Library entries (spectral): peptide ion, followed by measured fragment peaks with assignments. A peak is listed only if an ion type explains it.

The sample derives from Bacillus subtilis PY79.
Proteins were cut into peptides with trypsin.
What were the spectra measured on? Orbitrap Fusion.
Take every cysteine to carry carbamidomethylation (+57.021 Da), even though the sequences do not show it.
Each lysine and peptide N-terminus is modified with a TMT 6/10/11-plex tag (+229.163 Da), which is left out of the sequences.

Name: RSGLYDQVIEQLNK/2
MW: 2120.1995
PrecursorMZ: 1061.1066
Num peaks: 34
230.171 90 tag ion
376.277 27 y1
386.272 11 b1
456.278 4 b2-NH3
490.320 25 y2
513.300 7 b3-NH3
530.324 4 b3
603.405 15 y3
615.416 3 a4
626.384 12 b4-NH3
643.412 4 b4
714.437 4 y4-NH3
731.463 14 y4
778.480 10 a5
789.451 6 b5-NH3
806.472 5 b5
860.505 16 y5
904.476 42 b6-NH3
921.502 100 b6
973.589 9 y6
1032.534 12 b7-NH3
1049.562 23 b7
1072.664 5 y7
1120.634 14 a8
1131.603 11 b8-NH3
1148.636 5 b8
1183.687 6 y8-NH3
1200.718 19 y8
1233.718 6 a9
1244.689 6 b9-NH3
1261.711 3 b9
1362.764 6 a10
1373.723 4 b10-NH3
1390.757 13 b10
Est. probability: 99%

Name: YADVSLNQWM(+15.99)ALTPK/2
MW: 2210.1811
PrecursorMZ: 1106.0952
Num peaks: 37
159.092 7 W immonium
230.171 45 tag ion
243.109 4 NQ internal
334.123 1 WM(+15.99) internal
365.239 11 a1
376.277 19 y1
393.235 17 b1
429.188 2 NQW internal
436.277 4 a2
464.271 10 b2
473.330 100 y2
556.367 3 y3-H2O
557.351 2 y3-NH3
574.377 17 y3
579.299 81 b3
650.372 4 a4
678.367 26 b4
687.462 6 y4
737.406 5 a5
747.390 10 b5-H2O
758.499 7 y5
765.399 36 b5
841.536 8 y6-CH4SO
850.489 8 a6
860.473 8 b6-H2O
878.483 18 b6
964.530 3 a7
992.526 25 b7
1027.614 5 y7-CH4SO
1092.590 5 a8
1103.554 2 b8-NH3
1120.584 28 b8
1278.668 7 a9
1306.663 5 b9
1389.698 4 b10-CH4SO
1453.689 3 b10
1460.736 4 b11-CH4SO
Est. probability: 99%

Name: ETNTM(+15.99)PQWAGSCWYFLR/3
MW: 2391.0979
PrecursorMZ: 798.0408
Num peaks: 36
120.081 9 F immonium
136.076 10 Y immonium
159.092 37 W immonium
175.119 26 y1
198.124 12 PQ-CO internal
226.119 46 PQ internal
230.171 61 tag ion
319.123 4 CW-CO internal
331.219 7 a1
347.118 4 CW internal
359.214 19 b1
412.199 4 PQW internal
418.246 4 y3-NH3
435.273 11 y3
442.252 5 b2-H2O
460.262 14 b2
510.183 4 CWY internal
546.310 10 a3
574.305 48 b3
598.337 14 y4
647.358 36 a4
657.342 85 b4-H2O
675.353 100 b4
758.391 45 b5-CH4SO
784.416 11 y5
804.380 6 b5-H2O
822.389 71 b5
944.449 11 y6
983.499 19 b7-CH4SO
1031.479 14 y7
1047.502 13 b7
1088.500 89 y8
1159.536 87 y9
1327.609 4 y10-H2O
1345.615 59 y10
1570.733 16 y12
Est. probability: 99%

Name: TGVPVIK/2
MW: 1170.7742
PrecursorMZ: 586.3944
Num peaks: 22
230.171 31 tag ion
303.224 3 a1
310.214 2 PVI internal
331.219 6 b1
360.246 1 a2
376.277 20 y1
388.241 24 b2
459.314 27 a3
487.309 32 b3
489.361 15 y2
556.368 1 a4
577.391 2 parent-H2O^2
584.361 1 b4
588.430 4 y3
655.436 4 a5
683.432 9 b5
685.483 62 y4
768.521 1 a6
784.552 2 y5
796.513 6 b6
841.574 6 y6
1171.784 100 parent
Est. probability: 99%